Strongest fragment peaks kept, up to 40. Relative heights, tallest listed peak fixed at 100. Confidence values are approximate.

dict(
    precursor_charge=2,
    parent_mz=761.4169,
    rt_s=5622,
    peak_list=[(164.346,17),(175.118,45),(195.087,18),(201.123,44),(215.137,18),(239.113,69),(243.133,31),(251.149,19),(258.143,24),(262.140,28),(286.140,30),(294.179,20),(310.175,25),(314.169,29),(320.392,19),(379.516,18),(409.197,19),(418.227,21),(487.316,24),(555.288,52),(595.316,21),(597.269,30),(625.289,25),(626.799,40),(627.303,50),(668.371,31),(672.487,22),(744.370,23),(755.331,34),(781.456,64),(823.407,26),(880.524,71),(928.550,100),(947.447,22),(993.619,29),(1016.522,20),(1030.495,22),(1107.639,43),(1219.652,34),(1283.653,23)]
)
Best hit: VGEENLVLIHGVDK
Posterior probability: 99%
PTMs: none
Chemical formula: C67H112N18O22
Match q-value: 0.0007
Protein's organism: Aquifex aeolicus
Residues whose order the peaks leave open: V1-E3, G11-V12, D13-K14
Marked peaks:
a3: 258.143
y2: 262.140
b3: 286.140
y4: 418.227
y5: 555.288
b6-NH3: 625.289
y6: 668.371
y7: 781.456
y8: 880.524
y9: 993.619
y10: 1107.639
y11-NH3: 1219.652

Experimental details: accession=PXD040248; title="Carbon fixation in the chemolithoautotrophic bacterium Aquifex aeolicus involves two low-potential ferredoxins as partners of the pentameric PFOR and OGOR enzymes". The sample originates from Aquifex aeolicus. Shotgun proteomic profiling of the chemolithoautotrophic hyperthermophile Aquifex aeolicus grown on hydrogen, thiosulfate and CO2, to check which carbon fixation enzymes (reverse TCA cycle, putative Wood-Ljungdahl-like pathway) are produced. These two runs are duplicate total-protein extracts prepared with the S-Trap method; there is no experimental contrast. Experimental condition: strain: VF5; material: cells; medium: SME mineral medium with thiosulfate under H2/CO2; time: late exponential phase; extract: total protein extract (5% SDS), S-Trap digestion. Digestion was done with trypsin. Fragmentation by HCD; spectra measured on Q Exactive.